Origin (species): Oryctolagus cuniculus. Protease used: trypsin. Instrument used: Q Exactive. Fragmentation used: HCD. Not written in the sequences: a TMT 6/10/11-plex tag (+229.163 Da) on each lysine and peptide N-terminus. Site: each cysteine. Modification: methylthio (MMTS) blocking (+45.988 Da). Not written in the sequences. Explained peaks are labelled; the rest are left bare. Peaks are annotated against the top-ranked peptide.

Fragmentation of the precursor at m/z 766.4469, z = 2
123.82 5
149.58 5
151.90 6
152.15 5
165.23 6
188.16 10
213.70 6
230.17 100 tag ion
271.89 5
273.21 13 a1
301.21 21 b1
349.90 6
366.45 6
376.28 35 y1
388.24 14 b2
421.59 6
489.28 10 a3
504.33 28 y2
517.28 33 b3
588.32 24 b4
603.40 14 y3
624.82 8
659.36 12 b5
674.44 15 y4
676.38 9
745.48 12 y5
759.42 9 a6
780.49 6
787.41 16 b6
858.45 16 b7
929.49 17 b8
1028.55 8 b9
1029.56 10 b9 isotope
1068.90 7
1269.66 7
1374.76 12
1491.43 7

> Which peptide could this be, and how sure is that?
- ASEAAQAAVQK	99%

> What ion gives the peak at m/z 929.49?
m/z 929.49 represents b8, namely the first 8 residues (ASEAAQAA), charge 1+.

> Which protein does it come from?
Very long-chain specific acyl-CoA dehydrogenase, mitochondrial (ACADVL, G1SS41), residues 41 to 51.